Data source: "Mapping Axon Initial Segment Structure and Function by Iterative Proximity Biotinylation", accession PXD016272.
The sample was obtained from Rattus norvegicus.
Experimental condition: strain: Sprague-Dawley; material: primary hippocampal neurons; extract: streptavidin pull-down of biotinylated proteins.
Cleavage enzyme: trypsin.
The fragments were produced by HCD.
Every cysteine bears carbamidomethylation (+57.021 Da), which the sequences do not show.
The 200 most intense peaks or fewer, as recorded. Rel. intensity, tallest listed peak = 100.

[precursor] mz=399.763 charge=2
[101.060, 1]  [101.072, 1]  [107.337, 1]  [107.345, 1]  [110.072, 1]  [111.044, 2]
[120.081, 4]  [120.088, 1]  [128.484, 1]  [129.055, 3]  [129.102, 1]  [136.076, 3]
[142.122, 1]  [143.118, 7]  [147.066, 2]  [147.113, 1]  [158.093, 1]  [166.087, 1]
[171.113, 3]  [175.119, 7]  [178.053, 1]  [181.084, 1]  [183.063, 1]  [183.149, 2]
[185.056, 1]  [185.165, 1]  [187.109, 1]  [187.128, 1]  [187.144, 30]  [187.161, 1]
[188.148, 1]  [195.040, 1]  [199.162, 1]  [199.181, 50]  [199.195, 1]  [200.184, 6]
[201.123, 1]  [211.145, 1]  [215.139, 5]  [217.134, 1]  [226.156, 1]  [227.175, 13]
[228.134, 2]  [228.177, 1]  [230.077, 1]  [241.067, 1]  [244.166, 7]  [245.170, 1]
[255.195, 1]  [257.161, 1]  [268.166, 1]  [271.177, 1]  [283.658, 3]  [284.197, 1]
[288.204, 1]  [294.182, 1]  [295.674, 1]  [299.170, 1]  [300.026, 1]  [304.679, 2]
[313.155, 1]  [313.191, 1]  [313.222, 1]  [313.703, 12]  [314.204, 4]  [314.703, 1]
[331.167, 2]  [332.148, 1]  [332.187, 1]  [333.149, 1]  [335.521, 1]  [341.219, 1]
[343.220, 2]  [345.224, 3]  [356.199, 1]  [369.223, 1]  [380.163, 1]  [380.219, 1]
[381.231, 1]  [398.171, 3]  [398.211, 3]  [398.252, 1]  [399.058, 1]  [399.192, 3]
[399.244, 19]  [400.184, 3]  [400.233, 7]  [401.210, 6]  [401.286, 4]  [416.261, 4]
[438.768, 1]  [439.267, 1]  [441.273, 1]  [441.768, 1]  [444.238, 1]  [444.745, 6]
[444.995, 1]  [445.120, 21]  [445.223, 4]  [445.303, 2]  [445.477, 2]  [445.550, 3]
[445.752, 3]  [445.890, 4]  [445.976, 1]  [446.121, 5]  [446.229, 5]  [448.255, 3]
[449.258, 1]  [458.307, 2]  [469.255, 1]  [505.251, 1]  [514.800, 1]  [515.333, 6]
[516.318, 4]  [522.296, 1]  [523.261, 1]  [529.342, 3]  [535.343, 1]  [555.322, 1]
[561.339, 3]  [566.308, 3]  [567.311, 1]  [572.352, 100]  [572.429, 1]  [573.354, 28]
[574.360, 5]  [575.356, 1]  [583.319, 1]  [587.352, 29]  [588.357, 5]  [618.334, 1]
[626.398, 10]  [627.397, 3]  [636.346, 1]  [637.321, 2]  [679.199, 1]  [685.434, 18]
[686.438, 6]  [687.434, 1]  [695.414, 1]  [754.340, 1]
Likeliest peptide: LLGGLAVR - 90%
Intensity explained: 46%
Stretches of unproven order: A6-V7
Ions assigned: internal LG-CO (143.118), y1-NH3+ (158.093), internal LG (171.113), y1+ (175.119), a2+ (199.181), a2+ isotope (200.184), b2+ (227.175), internal LGG (228.134), b2+ isotope (228.177), y2-NH3+ (257.161), b3+ (284.197), internal GGLA (299.170), a4+ (313.222), b4+ (341.219), y7++ (343.220), y3+ (345.224), y4+ (458.307), y5+ (515.333), y6-NH3+ (555.322), y6+ (572.352), y6+ isotope (573.354), y6+ 2nd isotope (574.360), y7+ (685.434), y7+ isotope (686.438)